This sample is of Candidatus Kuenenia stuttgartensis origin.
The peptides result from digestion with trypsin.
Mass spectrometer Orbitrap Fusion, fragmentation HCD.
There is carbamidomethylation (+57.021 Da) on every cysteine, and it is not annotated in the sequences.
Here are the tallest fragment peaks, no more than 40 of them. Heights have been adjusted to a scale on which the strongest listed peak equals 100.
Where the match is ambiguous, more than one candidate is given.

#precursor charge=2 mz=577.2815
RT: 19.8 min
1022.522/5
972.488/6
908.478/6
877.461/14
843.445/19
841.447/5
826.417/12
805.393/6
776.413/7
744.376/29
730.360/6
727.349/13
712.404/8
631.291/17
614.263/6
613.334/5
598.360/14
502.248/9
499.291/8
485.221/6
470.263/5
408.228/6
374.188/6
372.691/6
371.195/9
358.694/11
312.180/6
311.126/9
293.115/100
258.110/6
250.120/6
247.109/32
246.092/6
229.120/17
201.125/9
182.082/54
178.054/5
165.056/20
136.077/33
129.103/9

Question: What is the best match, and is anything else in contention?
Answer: MNKQELVEY 0.99

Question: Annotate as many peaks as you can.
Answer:
- 182.082: y(1)
- 311.126: y(2)
- 908.478: y(7)
- 1022.522: y(8)
- 246.092: b(2)
- 374.188: b(3)
- 502.248: b(4)
- 631.291: b(5)
- 744.376: b(6)
- 372.691: b(6)^2+
- 843.445: b(7)
- 972.488: b(8)
- 293.115: y(2)-18
- 485.221: b(4)-17
- 614.263: b(5)-17
- 727.349: b(6)-17
- 826.417: b(7)-17
- 201.125: int. VE-28
- 229.120: int. VE
- 258.110: int. QE
- 371.195: int. QEL
- 470.263: int. QELV
- 499.291: int. KQEL
- 136.077: immonium Y